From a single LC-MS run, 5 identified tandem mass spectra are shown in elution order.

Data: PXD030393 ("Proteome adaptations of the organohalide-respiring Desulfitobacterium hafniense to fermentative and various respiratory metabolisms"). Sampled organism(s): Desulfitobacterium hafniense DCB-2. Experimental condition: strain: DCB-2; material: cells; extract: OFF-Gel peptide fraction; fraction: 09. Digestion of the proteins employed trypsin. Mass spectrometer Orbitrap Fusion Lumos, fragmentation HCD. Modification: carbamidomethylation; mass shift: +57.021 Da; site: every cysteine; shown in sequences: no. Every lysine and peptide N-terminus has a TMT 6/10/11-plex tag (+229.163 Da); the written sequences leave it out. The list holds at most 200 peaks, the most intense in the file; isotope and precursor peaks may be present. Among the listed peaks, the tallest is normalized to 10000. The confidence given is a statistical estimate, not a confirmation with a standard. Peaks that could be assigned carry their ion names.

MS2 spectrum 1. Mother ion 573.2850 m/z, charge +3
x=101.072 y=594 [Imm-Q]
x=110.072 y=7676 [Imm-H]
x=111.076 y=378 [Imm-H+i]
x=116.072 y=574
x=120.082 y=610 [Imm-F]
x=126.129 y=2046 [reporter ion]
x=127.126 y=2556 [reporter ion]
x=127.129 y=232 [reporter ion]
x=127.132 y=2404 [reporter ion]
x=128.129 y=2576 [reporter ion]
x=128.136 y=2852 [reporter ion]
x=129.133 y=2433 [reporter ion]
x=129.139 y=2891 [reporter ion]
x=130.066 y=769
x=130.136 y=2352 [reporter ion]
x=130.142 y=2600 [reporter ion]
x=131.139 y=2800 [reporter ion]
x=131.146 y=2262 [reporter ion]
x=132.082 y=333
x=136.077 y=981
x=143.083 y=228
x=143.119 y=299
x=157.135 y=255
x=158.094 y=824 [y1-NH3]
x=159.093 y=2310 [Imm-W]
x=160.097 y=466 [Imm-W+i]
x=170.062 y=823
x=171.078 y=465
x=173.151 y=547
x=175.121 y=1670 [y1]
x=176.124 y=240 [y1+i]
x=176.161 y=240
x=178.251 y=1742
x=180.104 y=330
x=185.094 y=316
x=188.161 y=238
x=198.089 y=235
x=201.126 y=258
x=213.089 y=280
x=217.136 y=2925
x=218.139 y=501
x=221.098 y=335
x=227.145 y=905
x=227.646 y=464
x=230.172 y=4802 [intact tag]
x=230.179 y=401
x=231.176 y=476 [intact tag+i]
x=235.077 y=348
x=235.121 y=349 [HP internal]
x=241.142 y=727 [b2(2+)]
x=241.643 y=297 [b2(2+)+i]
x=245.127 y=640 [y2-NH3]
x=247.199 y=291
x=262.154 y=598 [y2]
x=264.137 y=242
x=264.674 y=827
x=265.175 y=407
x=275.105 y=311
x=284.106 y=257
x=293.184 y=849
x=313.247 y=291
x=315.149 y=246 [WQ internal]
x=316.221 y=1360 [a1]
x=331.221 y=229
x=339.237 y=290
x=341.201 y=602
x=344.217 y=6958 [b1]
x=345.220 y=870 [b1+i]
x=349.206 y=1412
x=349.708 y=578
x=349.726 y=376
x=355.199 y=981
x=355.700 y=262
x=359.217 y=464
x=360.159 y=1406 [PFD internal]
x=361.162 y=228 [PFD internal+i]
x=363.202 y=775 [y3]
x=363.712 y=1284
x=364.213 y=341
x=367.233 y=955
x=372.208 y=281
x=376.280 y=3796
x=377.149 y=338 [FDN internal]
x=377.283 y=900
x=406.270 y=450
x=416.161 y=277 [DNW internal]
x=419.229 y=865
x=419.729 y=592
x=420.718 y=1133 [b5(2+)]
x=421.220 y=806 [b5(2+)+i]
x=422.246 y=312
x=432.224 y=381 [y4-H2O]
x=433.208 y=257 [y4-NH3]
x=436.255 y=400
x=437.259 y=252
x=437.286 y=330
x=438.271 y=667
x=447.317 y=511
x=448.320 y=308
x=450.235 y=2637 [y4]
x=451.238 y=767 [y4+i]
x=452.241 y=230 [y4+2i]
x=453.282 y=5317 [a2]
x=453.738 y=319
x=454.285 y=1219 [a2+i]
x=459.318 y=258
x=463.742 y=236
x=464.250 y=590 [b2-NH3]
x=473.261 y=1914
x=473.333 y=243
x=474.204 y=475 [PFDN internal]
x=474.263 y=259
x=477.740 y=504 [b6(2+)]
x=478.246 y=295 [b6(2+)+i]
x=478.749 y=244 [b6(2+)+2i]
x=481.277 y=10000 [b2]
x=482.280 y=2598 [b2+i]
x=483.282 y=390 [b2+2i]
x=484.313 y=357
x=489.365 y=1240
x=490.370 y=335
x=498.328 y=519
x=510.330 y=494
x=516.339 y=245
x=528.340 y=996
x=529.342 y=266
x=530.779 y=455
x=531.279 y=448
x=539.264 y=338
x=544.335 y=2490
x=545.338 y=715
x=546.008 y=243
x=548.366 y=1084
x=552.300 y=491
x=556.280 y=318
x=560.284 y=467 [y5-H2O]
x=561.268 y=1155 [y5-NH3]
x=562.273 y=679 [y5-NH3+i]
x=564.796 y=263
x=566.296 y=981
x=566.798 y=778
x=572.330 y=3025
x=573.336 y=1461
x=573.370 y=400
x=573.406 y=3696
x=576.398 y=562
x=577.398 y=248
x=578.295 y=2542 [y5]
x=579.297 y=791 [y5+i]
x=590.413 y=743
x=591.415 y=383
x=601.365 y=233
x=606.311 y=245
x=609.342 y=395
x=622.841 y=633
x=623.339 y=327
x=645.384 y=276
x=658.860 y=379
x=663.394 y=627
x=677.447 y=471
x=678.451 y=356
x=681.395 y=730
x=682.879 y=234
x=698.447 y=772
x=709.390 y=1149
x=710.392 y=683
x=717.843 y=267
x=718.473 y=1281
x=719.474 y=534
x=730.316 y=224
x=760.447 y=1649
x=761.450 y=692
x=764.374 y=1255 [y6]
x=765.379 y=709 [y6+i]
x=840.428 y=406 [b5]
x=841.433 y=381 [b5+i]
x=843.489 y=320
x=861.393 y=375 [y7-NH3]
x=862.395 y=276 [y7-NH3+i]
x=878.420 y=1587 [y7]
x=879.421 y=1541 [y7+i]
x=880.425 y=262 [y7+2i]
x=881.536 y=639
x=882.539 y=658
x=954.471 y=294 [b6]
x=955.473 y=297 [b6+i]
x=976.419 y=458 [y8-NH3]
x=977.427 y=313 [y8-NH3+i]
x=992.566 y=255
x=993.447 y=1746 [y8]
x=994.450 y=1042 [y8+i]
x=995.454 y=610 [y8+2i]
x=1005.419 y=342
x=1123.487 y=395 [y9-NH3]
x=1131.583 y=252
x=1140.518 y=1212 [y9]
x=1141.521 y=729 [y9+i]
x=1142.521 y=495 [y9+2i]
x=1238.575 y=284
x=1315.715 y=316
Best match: NHPFDNWQSTSR, firm, 99%

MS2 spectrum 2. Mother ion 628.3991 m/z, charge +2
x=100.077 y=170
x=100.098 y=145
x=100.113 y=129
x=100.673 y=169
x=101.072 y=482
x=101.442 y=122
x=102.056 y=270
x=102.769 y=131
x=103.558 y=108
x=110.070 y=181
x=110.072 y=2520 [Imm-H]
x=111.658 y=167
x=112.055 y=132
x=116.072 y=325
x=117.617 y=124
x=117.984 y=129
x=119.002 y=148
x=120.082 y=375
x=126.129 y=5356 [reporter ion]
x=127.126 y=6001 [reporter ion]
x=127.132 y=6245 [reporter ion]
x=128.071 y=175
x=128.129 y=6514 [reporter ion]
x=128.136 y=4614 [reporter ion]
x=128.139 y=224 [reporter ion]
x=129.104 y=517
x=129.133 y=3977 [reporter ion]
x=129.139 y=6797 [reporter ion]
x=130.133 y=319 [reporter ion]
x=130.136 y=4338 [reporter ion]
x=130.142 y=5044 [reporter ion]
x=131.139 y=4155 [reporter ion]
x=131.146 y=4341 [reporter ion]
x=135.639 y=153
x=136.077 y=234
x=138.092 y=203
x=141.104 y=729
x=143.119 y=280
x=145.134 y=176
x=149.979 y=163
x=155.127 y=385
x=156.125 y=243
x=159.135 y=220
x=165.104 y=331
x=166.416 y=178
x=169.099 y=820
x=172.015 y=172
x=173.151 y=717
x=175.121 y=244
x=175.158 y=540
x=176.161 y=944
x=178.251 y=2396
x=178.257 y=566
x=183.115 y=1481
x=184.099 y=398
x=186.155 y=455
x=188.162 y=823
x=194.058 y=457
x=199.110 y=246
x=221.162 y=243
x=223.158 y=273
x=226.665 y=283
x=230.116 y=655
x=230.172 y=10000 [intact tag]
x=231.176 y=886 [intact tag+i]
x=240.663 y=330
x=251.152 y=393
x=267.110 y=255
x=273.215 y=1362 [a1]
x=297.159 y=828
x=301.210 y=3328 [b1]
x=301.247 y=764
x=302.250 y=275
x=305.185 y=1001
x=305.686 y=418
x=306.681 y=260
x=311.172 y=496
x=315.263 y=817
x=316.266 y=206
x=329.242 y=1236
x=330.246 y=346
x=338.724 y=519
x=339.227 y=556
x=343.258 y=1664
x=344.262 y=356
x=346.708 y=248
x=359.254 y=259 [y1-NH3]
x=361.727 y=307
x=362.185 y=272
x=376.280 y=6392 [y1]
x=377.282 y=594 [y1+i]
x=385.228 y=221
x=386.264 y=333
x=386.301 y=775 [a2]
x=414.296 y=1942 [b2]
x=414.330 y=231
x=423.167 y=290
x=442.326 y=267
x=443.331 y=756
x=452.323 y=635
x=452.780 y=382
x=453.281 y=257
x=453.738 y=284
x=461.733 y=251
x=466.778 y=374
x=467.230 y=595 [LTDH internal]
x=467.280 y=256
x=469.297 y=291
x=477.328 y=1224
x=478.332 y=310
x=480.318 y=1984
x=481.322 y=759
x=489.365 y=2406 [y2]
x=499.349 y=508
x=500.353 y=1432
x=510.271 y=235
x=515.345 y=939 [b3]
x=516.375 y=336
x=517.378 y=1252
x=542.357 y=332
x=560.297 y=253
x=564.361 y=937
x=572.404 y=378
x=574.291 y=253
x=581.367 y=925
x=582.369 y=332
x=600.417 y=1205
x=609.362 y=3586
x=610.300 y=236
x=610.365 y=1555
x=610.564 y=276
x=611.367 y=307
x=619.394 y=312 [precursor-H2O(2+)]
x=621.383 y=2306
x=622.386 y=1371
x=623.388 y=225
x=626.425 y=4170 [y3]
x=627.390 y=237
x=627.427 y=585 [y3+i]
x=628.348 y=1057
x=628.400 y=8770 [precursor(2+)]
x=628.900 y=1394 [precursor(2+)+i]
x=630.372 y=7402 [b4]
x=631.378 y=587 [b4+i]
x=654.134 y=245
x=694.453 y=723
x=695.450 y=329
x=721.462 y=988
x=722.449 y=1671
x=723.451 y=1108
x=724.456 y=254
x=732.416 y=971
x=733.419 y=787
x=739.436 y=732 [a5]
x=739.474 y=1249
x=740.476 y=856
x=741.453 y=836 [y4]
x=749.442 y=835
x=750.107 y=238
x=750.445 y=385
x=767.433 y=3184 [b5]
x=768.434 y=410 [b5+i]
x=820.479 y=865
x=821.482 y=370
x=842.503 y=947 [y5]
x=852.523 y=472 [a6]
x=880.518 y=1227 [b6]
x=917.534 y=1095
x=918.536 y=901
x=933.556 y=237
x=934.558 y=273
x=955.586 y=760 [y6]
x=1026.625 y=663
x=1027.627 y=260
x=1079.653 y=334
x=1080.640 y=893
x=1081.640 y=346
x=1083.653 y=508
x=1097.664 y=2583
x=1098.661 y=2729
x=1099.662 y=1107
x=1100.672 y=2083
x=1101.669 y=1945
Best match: ALTDHIK, firm, 99%

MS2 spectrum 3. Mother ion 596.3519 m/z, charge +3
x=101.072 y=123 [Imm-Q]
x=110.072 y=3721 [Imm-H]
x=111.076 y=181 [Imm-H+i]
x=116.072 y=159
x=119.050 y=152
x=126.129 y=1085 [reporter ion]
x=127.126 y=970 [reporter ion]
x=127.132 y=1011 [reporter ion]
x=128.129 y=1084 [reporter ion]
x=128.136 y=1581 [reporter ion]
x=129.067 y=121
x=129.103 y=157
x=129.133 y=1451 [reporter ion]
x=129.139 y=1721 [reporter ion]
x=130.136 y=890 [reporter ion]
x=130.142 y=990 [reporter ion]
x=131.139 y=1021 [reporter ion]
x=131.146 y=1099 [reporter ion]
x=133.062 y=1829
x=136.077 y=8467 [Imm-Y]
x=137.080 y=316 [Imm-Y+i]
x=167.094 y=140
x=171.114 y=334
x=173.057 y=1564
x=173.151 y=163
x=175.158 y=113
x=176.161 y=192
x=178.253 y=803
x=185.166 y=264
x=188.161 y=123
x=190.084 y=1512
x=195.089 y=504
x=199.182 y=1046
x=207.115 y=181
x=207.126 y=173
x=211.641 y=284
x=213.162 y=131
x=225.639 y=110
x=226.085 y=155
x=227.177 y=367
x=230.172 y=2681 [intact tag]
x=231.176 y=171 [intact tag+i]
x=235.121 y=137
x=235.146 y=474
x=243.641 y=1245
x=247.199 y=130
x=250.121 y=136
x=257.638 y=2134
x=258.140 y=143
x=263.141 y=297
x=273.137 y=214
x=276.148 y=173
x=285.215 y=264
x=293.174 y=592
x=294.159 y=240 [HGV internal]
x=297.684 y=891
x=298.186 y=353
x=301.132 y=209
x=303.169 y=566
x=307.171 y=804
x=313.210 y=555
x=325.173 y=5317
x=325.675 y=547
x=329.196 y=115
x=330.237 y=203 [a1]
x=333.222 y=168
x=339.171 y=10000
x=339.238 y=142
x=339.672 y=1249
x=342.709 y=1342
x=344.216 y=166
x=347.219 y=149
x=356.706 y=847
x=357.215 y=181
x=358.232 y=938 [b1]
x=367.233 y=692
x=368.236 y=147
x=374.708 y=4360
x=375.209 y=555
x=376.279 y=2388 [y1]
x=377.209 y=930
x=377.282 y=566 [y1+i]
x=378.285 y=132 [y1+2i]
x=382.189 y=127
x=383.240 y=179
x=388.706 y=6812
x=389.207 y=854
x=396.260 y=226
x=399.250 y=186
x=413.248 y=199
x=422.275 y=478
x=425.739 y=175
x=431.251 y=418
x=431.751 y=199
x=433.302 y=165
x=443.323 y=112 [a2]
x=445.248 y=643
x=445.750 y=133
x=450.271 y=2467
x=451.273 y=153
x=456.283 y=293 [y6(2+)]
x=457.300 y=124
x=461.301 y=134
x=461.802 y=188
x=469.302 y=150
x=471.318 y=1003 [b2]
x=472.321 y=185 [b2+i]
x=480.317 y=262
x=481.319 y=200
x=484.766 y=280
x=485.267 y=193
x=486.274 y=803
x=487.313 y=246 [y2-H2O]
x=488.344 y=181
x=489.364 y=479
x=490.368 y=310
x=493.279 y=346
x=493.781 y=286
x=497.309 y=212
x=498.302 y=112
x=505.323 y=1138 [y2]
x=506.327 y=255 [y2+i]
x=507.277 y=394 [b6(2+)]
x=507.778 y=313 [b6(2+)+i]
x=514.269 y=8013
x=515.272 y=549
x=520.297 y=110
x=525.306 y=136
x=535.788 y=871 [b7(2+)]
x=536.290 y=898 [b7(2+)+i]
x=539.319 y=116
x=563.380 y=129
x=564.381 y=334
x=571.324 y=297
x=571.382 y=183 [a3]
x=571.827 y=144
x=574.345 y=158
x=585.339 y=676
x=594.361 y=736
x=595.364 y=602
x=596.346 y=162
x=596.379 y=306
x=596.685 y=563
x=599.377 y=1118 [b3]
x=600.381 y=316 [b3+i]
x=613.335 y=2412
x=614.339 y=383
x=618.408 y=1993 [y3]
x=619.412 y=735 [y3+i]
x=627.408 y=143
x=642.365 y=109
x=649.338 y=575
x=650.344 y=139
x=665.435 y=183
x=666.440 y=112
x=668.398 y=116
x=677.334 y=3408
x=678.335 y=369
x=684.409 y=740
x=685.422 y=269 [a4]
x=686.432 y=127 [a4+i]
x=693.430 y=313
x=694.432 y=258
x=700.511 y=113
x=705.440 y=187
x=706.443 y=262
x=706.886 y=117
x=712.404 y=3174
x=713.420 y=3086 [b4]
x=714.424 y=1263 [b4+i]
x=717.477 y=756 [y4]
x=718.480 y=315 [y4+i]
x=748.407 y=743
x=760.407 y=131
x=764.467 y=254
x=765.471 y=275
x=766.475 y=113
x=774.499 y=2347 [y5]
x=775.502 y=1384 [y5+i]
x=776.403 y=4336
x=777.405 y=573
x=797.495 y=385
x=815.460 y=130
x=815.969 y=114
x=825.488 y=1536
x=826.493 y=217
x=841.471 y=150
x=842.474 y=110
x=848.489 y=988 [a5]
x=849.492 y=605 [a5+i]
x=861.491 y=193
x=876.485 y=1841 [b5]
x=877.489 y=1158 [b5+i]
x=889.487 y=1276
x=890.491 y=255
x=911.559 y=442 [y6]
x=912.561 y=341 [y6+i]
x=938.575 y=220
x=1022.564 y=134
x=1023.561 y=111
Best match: QLQNYHGVLEK, firm, 99%

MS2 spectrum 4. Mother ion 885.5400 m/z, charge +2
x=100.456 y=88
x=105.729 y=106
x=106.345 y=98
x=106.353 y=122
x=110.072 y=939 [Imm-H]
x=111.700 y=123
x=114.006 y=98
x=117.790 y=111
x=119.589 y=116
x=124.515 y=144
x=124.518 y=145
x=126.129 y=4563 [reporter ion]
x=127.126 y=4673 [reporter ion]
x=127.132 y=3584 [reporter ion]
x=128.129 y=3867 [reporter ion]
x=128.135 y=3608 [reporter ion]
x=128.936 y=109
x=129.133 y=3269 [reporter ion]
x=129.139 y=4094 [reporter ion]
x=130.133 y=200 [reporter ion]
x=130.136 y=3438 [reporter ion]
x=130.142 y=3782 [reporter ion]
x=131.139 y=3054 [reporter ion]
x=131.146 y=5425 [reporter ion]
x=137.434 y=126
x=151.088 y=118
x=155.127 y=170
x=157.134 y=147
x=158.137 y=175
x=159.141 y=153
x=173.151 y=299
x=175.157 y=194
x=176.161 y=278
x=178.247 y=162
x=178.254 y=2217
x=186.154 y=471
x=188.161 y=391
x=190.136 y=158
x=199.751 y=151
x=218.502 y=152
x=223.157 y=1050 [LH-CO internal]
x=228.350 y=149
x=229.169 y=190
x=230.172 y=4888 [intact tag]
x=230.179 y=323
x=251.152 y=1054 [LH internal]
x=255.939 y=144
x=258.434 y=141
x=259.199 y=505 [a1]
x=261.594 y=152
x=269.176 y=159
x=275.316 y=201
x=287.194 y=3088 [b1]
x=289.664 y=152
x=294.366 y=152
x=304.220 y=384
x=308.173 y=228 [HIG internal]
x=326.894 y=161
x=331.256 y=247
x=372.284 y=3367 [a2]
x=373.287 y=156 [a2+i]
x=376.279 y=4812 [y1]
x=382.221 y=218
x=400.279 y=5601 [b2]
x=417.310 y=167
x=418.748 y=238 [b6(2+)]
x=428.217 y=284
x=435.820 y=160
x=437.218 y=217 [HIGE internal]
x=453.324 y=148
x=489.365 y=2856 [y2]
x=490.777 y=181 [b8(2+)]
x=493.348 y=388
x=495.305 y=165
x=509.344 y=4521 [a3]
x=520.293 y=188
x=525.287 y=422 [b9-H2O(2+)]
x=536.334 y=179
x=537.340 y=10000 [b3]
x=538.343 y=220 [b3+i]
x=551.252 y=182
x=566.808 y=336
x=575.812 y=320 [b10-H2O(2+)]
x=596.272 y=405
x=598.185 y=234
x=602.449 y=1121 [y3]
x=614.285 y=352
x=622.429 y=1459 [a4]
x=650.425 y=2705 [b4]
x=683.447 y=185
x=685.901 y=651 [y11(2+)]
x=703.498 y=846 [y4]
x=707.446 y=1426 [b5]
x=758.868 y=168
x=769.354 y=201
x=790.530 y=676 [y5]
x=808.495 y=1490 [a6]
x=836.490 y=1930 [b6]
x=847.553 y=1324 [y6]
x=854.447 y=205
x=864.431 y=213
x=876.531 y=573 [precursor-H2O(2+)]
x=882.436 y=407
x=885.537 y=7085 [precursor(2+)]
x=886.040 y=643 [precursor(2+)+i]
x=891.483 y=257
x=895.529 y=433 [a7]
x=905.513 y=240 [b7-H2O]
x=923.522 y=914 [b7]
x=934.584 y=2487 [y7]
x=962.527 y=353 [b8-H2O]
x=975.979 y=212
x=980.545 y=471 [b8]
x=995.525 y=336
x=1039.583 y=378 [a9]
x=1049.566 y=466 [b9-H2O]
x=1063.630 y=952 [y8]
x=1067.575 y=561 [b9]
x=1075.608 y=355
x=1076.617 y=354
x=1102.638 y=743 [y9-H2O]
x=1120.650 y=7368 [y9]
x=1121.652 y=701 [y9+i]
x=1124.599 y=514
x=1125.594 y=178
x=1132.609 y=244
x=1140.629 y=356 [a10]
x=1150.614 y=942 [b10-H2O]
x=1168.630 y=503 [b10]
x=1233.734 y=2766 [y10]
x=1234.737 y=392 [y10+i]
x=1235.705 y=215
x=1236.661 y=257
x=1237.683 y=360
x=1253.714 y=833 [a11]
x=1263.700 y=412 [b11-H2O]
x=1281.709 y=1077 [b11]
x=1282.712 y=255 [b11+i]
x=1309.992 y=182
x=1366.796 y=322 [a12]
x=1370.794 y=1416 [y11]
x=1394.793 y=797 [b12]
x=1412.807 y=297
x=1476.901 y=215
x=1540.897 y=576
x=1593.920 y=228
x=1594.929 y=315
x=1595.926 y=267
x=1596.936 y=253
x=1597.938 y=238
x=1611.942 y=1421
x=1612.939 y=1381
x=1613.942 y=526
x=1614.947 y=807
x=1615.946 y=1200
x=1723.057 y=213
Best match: GLHIGESGSTLLK, firm, 99%

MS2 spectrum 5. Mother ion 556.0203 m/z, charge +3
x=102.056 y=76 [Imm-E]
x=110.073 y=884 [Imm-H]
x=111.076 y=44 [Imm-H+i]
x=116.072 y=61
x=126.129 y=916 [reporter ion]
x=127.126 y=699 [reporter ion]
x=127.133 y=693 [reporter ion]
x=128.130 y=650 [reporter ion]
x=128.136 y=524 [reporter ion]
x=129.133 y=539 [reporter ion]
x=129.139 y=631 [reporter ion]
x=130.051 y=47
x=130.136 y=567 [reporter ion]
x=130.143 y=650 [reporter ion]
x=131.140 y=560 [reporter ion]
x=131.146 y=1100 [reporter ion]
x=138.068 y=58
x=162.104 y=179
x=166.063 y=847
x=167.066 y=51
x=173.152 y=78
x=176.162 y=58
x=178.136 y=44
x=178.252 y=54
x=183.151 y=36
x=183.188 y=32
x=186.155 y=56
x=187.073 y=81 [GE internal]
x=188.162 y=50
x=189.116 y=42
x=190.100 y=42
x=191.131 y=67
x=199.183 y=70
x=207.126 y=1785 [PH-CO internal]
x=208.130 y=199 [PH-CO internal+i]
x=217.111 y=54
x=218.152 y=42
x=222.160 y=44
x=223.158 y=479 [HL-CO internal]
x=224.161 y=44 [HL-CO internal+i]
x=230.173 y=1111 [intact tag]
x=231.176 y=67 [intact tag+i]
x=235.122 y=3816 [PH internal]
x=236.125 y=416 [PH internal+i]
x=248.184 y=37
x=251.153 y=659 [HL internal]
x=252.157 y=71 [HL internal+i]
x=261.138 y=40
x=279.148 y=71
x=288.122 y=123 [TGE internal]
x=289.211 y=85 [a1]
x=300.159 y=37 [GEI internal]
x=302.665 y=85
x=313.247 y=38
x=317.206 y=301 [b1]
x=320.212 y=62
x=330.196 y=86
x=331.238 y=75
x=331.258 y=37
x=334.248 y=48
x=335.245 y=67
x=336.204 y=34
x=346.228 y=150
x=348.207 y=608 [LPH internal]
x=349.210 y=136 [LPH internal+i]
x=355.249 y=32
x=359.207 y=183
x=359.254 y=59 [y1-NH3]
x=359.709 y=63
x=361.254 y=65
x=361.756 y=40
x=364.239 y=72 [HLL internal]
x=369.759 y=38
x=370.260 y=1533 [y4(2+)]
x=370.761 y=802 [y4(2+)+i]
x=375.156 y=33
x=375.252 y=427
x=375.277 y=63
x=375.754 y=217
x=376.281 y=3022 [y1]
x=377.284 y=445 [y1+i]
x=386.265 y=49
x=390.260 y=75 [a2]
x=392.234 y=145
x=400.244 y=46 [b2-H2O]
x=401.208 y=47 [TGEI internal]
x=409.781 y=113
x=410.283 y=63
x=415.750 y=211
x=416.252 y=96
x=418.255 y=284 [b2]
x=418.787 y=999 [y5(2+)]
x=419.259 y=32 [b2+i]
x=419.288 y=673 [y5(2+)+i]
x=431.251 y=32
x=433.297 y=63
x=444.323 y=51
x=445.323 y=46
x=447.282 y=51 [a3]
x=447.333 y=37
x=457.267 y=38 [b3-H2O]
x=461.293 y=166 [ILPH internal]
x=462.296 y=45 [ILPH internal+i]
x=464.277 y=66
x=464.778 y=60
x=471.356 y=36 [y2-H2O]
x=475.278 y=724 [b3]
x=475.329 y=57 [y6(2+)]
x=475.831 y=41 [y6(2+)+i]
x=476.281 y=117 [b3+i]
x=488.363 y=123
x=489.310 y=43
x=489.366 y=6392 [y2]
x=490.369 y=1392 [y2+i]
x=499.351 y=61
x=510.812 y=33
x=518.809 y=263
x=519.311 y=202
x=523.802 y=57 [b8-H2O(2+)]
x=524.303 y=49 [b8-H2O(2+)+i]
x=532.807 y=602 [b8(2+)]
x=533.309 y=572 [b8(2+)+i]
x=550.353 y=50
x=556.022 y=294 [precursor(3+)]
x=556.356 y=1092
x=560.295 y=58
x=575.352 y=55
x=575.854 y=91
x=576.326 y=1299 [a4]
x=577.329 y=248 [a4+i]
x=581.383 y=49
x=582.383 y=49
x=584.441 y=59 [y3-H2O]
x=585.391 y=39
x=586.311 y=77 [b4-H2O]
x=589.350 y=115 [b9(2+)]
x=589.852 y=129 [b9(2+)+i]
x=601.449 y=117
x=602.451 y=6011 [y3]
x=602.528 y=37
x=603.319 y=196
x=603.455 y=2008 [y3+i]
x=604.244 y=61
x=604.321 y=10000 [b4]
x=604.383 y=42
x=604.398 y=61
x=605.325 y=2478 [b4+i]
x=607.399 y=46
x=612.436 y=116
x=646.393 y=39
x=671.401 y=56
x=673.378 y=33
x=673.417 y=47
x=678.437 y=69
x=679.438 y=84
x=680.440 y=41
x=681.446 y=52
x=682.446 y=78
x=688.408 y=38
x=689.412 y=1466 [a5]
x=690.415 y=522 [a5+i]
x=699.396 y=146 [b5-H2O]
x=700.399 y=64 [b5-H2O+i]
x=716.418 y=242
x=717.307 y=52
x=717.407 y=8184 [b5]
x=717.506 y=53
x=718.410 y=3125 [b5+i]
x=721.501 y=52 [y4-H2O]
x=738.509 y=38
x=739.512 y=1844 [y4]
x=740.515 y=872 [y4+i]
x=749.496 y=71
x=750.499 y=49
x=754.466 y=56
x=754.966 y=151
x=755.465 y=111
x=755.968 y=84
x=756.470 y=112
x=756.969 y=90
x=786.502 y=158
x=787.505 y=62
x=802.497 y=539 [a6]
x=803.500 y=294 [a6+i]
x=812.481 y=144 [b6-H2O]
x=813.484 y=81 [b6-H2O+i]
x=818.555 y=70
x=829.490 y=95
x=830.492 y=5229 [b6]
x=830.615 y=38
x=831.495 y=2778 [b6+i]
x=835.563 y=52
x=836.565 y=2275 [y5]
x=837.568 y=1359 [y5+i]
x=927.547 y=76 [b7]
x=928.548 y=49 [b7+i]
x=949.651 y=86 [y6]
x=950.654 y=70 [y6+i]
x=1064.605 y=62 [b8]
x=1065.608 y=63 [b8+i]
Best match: STGEILPHLLK, firm, 99%